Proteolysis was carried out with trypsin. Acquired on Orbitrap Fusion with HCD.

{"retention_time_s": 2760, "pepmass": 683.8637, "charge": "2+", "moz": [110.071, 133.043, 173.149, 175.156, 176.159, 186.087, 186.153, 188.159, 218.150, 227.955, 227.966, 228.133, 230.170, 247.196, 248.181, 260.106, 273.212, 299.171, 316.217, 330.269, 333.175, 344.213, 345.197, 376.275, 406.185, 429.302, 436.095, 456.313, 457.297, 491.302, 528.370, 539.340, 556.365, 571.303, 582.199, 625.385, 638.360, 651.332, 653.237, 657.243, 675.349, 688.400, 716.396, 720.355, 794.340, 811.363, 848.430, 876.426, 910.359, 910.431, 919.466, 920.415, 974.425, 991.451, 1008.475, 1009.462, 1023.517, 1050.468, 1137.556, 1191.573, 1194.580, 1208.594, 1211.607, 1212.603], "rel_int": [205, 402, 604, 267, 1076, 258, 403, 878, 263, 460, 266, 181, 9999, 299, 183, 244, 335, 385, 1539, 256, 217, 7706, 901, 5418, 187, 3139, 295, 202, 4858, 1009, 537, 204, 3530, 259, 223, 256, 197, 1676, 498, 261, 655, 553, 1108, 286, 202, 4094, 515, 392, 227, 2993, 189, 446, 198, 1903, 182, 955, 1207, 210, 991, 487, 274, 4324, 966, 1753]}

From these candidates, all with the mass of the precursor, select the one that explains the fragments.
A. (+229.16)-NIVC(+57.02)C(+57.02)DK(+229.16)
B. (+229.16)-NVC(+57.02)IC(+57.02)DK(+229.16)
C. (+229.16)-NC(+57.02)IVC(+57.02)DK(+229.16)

(+229.16)-NIVC(+57.02)C(+57.02)DK(+229.16) (A). The b and y ions that match come to 13 for A, 8 for B and 8 for C.

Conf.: 99%
Annotated peaks: 230.170 cleaved tag | 344.213 b1 | 376.275 y1 | 457.297 b2 | 811.363 y4 | 556.365 b3 | 429.302 a2 | 910.431 y5 | 991.451 b6 | 651.332 y3 | 316.217 a1 | 1023.517 y6 | 716.396 b4 | 491.302 y2 | 675.349 p-NH3^2 | 688.400 a4 | 528.370 a3 | 848.430 a5 | 133.043 immonium C(cam) | 876.426 b5 | 436.095 internal C(+57.02)C(+57.02)D | 260.106 internal VC(+57.02) | 539.340 b3-NH3 | 794.340 y4-NH3 | 974.425 b6-NH3 | 406.185 y4^2